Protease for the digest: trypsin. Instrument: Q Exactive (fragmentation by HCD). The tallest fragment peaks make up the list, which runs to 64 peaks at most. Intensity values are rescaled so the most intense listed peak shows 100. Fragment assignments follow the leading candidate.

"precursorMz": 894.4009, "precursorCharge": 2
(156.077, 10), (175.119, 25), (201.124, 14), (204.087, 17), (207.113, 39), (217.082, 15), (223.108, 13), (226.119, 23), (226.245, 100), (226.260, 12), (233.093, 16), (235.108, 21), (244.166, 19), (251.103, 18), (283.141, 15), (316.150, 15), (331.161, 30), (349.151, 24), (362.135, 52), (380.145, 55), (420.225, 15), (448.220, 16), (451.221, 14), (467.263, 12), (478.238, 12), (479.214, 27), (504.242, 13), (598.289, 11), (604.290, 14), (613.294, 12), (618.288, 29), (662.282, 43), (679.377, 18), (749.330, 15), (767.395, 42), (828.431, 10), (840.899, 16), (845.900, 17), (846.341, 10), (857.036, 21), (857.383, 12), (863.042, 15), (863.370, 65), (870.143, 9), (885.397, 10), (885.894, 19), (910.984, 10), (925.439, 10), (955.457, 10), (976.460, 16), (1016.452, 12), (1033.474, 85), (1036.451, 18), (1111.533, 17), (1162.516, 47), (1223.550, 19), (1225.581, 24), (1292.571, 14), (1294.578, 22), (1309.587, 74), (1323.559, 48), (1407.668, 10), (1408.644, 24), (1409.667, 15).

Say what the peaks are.
internal SE at 217.082 | a2 at 223.108 | b2-H2O at 233.093 | b2 at 251.103 | internal SEV at 316.150 | b3-H2O at 362.135 | b3 at 380.145 | a4 at 451.221 | b4 at 479.214 | y4 at 504.242 | y5 at 618.288 | y6 at 749.330 | y7-NH3 at 846.341 | y7 at 863.370 | parent-H2O 2+ at 885.397 | parent-NH3 2+ at 885.894 | b8 at 925.439 | y8 at 976.460 | y9-NH3 at 1016.452 | y9 at 1033.474 | y10 at 1162.516 | y11-NH3 at 1292.571 | y11 at 1309.587 | y12 at 1408.644

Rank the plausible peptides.
YSEVFEGINMNNNEK
Estimated confidence: firm

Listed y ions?
y4, y5, y6, y7, y8, y9, y10, y11 and y12.